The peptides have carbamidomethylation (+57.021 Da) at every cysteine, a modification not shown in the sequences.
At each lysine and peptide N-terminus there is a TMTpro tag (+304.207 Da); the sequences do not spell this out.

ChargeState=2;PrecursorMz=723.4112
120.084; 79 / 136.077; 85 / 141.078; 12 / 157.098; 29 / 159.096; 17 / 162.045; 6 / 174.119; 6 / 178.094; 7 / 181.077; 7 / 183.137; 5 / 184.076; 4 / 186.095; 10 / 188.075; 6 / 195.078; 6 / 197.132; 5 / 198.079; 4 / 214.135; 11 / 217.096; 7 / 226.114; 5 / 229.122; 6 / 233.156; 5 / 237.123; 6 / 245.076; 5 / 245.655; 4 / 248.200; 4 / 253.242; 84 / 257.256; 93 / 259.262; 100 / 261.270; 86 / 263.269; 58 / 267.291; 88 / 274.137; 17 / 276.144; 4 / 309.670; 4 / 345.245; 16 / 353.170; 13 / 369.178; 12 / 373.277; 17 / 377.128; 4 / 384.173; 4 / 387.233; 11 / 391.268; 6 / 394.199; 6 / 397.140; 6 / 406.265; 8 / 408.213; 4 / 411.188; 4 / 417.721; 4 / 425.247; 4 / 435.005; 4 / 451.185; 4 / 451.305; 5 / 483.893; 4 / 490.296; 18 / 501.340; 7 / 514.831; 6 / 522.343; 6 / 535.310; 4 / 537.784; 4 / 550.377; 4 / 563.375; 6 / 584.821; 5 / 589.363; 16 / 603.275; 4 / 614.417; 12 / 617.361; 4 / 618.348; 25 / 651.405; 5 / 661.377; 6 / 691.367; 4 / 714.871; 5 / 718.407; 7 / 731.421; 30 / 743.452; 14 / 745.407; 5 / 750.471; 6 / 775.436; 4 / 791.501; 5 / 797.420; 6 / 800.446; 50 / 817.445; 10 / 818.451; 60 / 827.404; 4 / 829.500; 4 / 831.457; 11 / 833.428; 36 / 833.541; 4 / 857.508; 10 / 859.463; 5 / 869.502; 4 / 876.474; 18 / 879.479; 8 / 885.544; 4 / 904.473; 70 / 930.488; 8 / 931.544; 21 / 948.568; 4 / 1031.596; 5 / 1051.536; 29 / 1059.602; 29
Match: TPDLSIQLPSA
Conf.: 55%
Observed mass: 1444.808 Da
Peak annotations:
274.137,y3
406.265,b1
618.348,b3
731.421,b4
800.446,b5-18
818.451,b5
931.544,b6
1059.602,b7

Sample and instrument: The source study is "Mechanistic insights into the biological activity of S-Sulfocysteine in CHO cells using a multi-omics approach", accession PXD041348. Sample: Cricetulus griseus. The sample: run type: fraction series; strain: CHO-K1 GS; material: cells; extract: tryptic peptides, high pH reversed-phase fraction; fraction: fraction 2. Cleavage enzyme: trypsin. The mass spectrometer was timsTOF Pro.